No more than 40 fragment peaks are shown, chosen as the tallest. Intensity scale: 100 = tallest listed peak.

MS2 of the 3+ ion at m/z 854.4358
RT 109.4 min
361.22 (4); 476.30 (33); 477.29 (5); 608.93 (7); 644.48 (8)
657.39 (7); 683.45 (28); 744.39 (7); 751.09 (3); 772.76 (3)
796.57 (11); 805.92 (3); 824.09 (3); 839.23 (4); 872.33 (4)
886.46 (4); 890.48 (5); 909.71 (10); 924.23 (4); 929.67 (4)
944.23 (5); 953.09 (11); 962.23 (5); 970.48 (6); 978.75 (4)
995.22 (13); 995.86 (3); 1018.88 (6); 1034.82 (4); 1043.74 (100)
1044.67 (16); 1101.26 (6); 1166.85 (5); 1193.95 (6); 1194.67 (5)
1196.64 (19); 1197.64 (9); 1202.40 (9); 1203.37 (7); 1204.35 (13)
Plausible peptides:
  (tmt)-MDPMC(cam)SGK(tmt)PELLSPGQAER - 99%
PTMs: a TMT 6/10/11-plex tag on the N-terminus, carbamidomethylation on C5 and a TMT 6/10/11-plex tag on K8; Precursor mass error: +0.1 ppm; Matched intensity: 67%; Taxon: Homo sapiens; Measured neutral mass: 2560.286 Da; Stretches of unproven order: C5-S6, G7-K8, P9-E10, P14-R19
Peak assignments:
- y6, 657.39
- y7, 744.39
- y9, 970.48
- y11, 1196.64
- y13²⁺, 805.92
- y15²⁺, 929.67
- y16²⁺, 995.22
- y17²⁺, 1043.74
- y18²⁺, 1101.26
- b1, 361.22
- b2, 476.30
- b8²⁺, 683.45
- b10²⁺, 796.57
- b12²⁺, 909.71
- b13²⁺, 953.09
- b2+i, 477.29
- y11+i, 1197.64

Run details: Source species: Homo sapiens. For digestion, trypsin was used. Spectra were acquired by CID fragmentation; the instrument was Orbitrap Fusion. Low-resolution MS/MS; allow 0.5 m/z on fragment masses.